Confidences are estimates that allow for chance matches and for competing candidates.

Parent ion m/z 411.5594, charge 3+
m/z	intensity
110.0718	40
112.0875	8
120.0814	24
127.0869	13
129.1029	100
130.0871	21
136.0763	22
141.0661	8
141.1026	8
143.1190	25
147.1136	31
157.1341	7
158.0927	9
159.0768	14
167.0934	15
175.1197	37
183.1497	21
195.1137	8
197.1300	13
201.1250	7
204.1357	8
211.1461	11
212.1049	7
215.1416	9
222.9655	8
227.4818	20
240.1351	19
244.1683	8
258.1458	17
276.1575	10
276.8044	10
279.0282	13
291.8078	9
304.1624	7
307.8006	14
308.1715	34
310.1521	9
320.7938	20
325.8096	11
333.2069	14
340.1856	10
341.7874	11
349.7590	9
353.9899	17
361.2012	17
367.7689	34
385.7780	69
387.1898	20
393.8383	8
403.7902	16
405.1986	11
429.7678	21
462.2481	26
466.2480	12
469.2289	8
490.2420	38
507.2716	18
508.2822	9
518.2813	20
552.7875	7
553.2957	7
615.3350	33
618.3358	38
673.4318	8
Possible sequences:
1. [Carbamidomethyl]-RFEKPLEEK	fair, 65%
2. RFE[Carbamidomethyl]KPLEEK	speculative, 5%
Measured neutral mass: 1231.656 Da
Marked peaks for the first candidate:
112.0875  R-NH3 immonium
120.0814  F immonium
129.1029  y1-H2O
130.0871  y1-NH3
147.1136  y1
258.1458  y2-H2O
276.1575  y2
308.1715  y5(2+)
333.2069  a2
340.1856  PLE internal
361.2012  b2
387.1898  y3-H2O
405.1986  y3
462.2481  a3
469.2289  PLEE internal
490.2420  b3
518.2813  y4
615.3350  y5
618.3358  b4

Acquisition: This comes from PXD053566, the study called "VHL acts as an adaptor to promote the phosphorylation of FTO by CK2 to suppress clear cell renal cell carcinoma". The material is from Homo sapiens. The study asks how loss of the VHL E3 ligase drives clear cell renal cell carcinoma, and proposes that VHL binds the m6A demethylase FTO and acts as an adaptor for CK2 phosphorylation of FTO. Two proteomics runs are deposited, likely from interaction or phosphorylation analysis of cultured cells. The sample was digested using trypsin. Instrument: Q Exactive HF (fragmentation by HCD).